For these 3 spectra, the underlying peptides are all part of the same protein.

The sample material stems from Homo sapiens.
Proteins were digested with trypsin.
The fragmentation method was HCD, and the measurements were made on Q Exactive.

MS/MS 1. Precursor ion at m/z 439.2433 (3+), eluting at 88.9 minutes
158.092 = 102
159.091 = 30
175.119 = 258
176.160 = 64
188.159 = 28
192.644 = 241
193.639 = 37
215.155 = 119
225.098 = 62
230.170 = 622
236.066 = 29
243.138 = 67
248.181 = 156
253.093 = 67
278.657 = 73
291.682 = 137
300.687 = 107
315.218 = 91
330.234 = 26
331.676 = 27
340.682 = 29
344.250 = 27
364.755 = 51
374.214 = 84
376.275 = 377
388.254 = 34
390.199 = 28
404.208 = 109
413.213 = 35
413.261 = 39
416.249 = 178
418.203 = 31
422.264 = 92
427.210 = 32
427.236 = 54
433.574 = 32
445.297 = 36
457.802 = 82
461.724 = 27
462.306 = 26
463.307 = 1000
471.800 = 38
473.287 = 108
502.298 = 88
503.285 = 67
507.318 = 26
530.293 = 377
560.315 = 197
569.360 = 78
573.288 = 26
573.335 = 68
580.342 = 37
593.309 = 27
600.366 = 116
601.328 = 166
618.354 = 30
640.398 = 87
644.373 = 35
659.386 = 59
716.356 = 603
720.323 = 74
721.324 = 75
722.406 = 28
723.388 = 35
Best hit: [TMT6plex]-WNADHSK[TMT6plex] - 0.99
Fragment ions:
Imm-W: 159.091
HS internal: 225.098
cleaved tag: 230.170
DH internal: 253.093
y3-H2O++: 291.682
y3++: 300.687
y1: 376.275
a1: 388.254
b1: 416.249
b5-H2O++: 418.203
b5++: 427.210
y2-H2O: 445.297
b6-H2O++: 461.724
y2: 463.307
a2: 502.298
b2: 530.293
a3: 573.335
y3: 600.366
b3: 601.328
b4: 716.356

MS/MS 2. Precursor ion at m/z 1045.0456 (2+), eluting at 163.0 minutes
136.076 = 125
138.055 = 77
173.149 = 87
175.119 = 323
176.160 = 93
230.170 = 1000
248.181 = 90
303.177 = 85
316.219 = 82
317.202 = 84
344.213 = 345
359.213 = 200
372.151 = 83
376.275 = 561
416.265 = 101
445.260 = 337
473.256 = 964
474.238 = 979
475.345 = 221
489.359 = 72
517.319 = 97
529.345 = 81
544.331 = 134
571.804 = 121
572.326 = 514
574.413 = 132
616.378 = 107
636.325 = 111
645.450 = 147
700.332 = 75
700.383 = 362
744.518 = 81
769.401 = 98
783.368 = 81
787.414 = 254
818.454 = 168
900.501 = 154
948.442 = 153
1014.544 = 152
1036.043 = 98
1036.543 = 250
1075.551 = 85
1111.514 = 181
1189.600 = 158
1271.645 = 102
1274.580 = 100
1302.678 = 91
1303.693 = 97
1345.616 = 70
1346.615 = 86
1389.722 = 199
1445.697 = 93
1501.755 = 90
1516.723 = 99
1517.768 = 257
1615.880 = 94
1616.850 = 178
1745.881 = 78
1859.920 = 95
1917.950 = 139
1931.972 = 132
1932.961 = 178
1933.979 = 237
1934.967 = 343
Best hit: [TMT6plex]-NEVQSLNQEMASLLQR - 0.99
Fragment ions:
y1: 175.119
cleaved tag: 230.170
y2: 303.177
a1: 316.219
b1: 344.213
NQE internal: 372.151
y3: 416.265
a2: 445.260
b2: 473.256
y4: 529.345
a3: 544.331
b3: 572.326
y5: 616.378
b4: 700.383
b5-H2O: 769.401
b5: 787.414
y7: 818.454
b6: 900.501
b7: 1014.544
p-H2O++: 1036.043
p-NH3++: 1036.543
y9: 1075.551
y10: 1189.600
b9: 1271.645
y11: 1302.678
y12: 1389.722
y13: 1517.768
y14: 1616.850
y15: 1745.881

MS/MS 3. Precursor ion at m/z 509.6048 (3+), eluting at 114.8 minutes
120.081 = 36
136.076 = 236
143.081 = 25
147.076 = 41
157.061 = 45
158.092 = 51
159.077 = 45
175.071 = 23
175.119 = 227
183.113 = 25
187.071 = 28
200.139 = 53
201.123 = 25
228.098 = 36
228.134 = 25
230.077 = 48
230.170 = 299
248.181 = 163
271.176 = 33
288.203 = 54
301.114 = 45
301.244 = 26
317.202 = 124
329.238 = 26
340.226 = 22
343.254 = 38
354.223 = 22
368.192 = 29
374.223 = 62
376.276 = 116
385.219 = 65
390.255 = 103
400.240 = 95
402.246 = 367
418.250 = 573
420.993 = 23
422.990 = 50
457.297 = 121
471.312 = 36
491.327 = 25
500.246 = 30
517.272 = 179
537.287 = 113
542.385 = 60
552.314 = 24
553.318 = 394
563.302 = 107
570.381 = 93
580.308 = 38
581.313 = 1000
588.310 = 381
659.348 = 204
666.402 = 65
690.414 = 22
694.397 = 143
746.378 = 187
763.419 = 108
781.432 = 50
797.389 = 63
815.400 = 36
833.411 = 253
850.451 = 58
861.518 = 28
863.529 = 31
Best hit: [TMT6plex]-STYISSAADNIR - 0.99
Fragment ions:
Imm-Y: 136.076
AA internal: 143.081
SS-CO internal: 147.076
SS-H2O internal: 157.061
y1-NH3: 158.092
SA internal: 159.077
SS internal: 175.071
y1: 175.119
IS-H2O internal: 183.113
AD internal: 187.071
NI-CO internal: 200.139
IS internal: 201.123
NI internal: 228.134
DN internal: 230.077
cleaved tag: 230.170
y2-NH3: 271.176
y2: 288.203
ADN internal: 301.114
b1: 317.202
y3-NH3: 385.219
a2: 390.255
b2-H2O: 400.240
y3: 402.246
b2: 418.250
y4-NH3: 500.246
y4: 517.272
a3: 553.318
b3-H2O: 563.302
b3: 581.313
y5: 588.310
y6: 659.348
a4: 666.402
b4: 694.397
y7: 746.378
b5-H2O: 763.419
b5: 781.432
y8-H2O: 815.400
y8: 833.411
b6-H2O: 850.451

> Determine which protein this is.
Golgin subfamily A member 5 (GOLGA5, Q8TBA6).

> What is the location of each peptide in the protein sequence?
STYISSAADNIR (60-71), NEVQSLNQEMASLLQR (236-251), WNADHSK (269-275).

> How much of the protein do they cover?
35 of 731 residues, which is 5%.